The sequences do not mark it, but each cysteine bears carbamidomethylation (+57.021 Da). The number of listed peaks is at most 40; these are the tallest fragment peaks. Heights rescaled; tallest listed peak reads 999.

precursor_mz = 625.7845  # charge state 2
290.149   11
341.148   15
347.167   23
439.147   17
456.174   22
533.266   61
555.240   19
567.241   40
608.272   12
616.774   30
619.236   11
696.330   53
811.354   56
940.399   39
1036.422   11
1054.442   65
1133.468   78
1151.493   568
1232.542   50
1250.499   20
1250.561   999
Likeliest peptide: VPNEDYSVGDR (99%)
Modifications: none; Calculated mass: 1249.5575 Da; Mass error: -2.4 ppm; Matched intensity: 91%; Backbone bonds with an ion: 7 of 10; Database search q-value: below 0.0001; Protein: Transcription termination/antitermination protein NusA (nusA, B2UQQ4); Order not fixed by the main ion series: S7-V8, G9-R11
Peaks accounted for: {"y(3)": 347.17, "y(5)": 533.27, "y(6)": 696.33, "y(7)": 811.35, "y(8)": 940.40, "y(9)": 1054.44, "y(10)": 1151.49, "b(5)": 555.24, "y(9)-H2O": 1036.42, "y(10)-H2O++": 567.24, "precursor-H2O++": 616.77, "precursor": 1250.56, "int PNE": 341.15, "int PNED": 456.17, "int PNEDY": 619.24}

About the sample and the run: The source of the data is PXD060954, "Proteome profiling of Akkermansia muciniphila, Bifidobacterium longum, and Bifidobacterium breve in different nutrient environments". Sample origin: Akkermansia muciniphila ATCC BAA-835. Sample conditions: strain: ATCC BAA-835; treatment: monoculture; medium: BHI base medium; material: cell pellet; time: 24 h. Cleavage enzyme: trypsin. Data were collected on timsTOF Pro.